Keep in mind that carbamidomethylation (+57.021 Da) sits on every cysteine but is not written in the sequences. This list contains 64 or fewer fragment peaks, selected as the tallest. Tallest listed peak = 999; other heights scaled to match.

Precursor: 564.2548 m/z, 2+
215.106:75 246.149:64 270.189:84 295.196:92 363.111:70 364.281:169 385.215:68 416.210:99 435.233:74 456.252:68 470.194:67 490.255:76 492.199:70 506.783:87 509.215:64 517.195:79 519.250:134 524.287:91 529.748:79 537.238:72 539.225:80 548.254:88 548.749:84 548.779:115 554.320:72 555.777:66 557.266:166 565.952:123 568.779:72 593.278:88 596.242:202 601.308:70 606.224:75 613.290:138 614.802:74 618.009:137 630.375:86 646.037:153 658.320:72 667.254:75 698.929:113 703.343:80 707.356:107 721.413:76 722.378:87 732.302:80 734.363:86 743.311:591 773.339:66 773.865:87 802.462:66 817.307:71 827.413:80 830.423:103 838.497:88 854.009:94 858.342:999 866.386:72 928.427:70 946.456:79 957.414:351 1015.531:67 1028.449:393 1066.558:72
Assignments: 509.215 -> y4, 596.242 -> y5, 743.311 -> y6, 858.342 -> y7, 957.414 -> y8, 1028.449 -> y9, 270.189 -> b3, 385.215 -> b4, 601.308 -> b6-H2O
Match: VAVDFSDCSK (prob. 0.99)
Elemental formula: C47H74N12O18S
Matched intensity: 37%
Bonds covered: 6 of 9
Taxon: Arabidopsis thaliana
Cleavage: one end was not made by the enzyme
Residues the ladder does not order: D7-K10

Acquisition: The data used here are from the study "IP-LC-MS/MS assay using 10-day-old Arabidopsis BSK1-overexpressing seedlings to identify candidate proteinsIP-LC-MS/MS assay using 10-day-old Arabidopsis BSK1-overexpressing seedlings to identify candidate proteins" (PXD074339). Source species: Arabidopsis thaliana. Sample details: material: seedlings; time: 10 days; extract: anti-GFP immunoprecipitation. The digestion used trypsin. The measurements used timsTOF Pro as the mass spectrometer and CID for fragmentation.